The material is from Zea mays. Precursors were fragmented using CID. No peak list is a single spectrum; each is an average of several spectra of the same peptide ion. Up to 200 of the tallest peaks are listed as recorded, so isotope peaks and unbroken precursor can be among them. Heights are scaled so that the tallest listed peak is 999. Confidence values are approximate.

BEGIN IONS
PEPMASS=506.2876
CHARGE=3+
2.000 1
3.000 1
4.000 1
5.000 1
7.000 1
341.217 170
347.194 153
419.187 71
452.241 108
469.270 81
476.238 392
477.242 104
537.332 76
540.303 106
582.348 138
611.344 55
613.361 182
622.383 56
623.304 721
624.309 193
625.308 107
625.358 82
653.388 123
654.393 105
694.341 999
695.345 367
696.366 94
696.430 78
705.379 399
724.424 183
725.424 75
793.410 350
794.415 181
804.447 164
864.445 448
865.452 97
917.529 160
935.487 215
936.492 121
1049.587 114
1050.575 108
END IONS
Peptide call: GVALQLAAVAFEATR
Confidence: 0.99
Modified residues: none
Molecular formula: C68H113N19O20
Cleavages seen: 9 of 14
Order not fixed by the main ion series: G1-L4, A13-R15
Marked peaks: 341.217 = b4 | 347.194 = y3 | 419.187 = int AFEA | 452.241 = b5-NH3 | 469.270 = b5 | 476.238 = y4 | 477.242 = y4 isotope | 582.348 = b6 | 623.304 = y5 | 624.309 = y5 isotope | 625.308 = y5 2nd isotope | 653.388 = b7 | 654.393 = b7 isotope | 694.341 = y6 | 695.345 = y6 isotope | 696.430 = a8 | 724.424 = b8 | 725.424 = b8 isotope | 793.410 = y7 | 794.415 = y7 isotope | 864.445 = y8 | 865.452 = y8 isotope | 935.487 = y9 | 936.492 = y9 isotope